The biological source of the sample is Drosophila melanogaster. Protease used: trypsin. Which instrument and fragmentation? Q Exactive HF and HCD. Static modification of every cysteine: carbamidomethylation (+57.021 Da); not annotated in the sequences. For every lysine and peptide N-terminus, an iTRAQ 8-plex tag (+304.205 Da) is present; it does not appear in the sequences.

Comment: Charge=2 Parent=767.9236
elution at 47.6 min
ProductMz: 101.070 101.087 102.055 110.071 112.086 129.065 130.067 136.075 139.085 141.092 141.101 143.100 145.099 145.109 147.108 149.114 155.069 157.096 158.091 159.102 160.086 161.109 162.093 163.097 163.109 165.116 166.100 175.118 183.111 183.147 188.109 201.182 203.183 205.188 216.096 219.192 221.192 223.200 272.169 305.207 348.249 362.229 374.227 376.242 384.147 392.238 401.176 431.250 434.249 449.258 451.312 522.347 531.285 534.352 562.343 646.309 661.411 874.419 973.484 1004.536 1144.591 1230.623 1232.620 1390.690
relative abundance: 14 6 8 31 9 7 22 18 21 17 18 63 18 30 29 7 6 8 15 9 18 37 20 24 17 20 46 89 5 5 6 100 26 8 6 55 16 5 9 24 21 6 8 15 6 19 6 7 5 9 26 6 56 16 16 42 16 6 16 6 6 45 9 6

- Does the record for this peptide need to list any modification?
  None to report.

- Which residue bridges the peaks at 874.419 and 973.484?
  Taking the difference yields 99.065, in agreement with valine (V), residue mass 99.068.

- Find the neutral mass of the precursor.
  By the relation M = (m/z − 1.00728) × 2, M is 1533.833 Da.

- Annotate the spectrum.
  * 175.118 = y1 +R
* 531.285 = y4 +LNE
* 646.309 = y5 +D
* 874.419 = y7 +ID
* 973.484 = y8 +V
* 392.238 = b1 +S
* 449.258 = b2 +G
* 562.343 = b3 +I
* 661.411 = b4 +V
* 1004.536 = b7 +IDD
* 158.091 = y1-NH3
* 401.176 = y3-NH3
* 431.250 = b2-H2O
* 534.352 = a3
* 102.055 = Imm-E
* 112.086 = Imm-R-NH3
* 305.207 = intact tag

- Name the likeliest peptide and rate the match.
  SGIVIDDLNER - 0.99

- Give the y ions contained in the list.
  y1, y4, y5, y7 and y8.